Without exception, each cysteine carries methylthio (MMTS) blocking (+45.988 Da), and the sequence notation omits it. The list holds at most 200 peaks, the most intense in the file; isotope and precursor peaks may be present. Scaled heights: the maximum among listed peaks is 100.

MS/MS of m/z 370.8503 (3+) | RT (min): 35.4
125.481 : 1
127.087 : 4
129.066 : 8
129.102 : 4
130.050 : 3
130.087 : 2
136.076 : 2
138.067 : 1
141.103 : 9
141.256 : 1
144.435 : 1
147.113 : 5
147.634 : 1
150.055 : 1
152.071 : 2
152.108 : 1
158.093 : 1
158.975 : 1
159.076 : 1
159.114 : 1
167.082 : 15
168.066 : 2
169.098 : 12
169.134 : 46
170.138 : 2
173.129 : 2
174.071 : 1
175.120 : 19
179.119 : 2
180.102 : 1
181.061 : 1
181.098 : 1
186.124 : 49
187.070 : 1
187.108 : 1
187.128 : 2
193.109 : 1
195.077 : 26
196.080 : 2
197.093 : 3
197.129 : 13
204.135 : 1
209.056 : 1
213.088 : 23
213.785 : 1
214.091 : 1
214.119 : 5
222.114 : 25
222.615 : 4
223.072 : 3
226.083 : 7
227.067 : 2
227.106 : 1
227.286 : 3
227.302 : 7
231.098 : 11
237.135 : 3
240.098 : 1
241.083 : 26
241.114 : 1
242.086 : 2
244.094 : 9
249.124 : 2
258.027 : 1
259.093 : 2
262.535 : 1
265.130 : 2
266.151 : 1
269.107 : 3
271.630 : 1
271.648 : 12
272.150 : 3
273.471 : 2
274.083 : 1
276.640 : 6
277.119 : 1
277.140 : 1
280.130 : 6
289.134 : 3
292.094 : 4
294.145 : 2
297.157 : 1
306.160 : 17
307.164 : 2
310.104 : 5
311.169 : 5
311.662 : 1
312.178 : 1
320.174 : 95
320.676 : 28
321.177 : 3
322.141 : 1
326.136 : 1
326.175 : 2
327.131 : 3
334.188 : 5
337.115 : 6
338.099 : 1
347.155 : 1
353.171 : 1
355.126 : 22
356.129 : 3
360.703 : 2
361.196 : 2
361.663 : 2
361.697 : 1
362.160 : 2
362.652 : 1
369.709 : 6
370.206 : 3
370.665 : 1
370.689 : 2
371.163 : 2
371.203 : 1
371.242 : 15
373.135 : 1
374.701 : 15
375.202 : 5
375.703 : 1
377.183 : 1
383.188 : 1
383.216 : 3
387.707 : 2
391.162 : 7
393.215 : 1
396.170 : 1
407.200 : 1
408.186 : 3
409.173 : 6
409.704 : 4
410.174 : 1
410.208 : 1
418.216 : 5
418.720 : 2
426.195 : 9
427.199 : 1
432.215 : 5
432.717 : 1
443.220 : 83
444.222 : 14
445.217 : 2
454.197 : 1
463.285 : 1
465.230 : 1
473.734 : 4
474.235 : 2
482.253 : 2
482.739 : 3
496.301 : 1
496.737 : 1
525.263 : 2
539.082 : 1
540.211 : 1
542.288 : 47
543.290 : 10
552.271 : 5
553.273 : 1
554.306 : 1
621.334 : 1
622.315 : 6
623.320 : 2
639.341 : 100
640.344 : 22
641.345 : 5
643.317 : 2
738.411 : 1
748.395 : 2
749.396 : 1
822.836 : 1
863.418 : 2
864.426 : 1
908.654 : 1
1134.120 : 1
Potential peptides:
1. EENVPVHMR | very high, 99%
Mods: none
Calculated monoisotopic mass: 1109.5288 Da
Share of listed intensity explained: 68%
Bond coverage: 7 of 8
Taxon: Arabidopsis thaliana
Residues whose order the peaks leave open: none
What each peak is: y1 +R = 175.120 | y2 +M = 306.160 | y3 +H = 443.220 | y3++ = 222.114 | y4 +V = 542.288 | y4++ = 271.648 | y5 +P = 639.341 | y5++ = 320.174 | y6 +V = 738.411 | b2 +EE = 259.093 | b3 +N = 373.135 | y1-NH3 = 158.093 | y2-NH3 = 289.134 | y3-NH3 = 426.195 | y4-NH3 = 525.263 | y5-NH3 = 622.315 | y5-NH3++ = 311.662 | y6-NH3++ = 361.196 | y7-NH3++ = 418.216 | y8-NH3++ = 482.739 | b2-H2O = 241.083 | b3-H2O = 355.126 | b4-H2O = 454.197 | a2 = 231.098 | VP-CO internal = 169.134 | NV-CO internal = 186.124 | VP internal = 197.129 | NV internal = 214.119 | EN-H2O internal = 226.083 | VH internal = 237.135 | HM-CO internal = 241.114 | EN internal = 244.094 | HM internal = 269.107 | PVH internal = 334.188 | PVHM internal = 465.230 | VP-CO internal iso1 = 170.138 | NV-CO internal iso1 = 187.128 | y3++ iso1 = 222.615 | b2-H2O iso1 = 242.086 | y4++ iso1 = 272.150 | y2 iso1 = 307.164 | y5++ iso1 = 320.676 | y5++ iso2 = 321.177 | b3-H2O iso1 = 356.129 | y6-NH3++ iso1 = 361.697 | y7-NH3++ iso1 = 418.720 | y3-NH3 iso1 = 427.199 | y3 iso1 = 444.222 | y4 iso1 = 543.290 | y5-NH3 iso1 = 623.320 | y5 iso1 = 640.344 | y5 iso2 = 641.345

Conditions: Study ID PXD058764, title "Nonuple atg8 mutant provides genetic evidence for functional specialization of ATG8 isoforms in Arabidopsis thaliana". Organism(s): Arabidopsis thaliana. Sample details: strain: Col-0; material: seedlings, 7-day-old; extract: streptavidin pull-down of biotinylated proteins, on-bead trypsin digest. Digest: trypsin. Data were collected with HCD fragmentation on Orbitrap Exploris 480.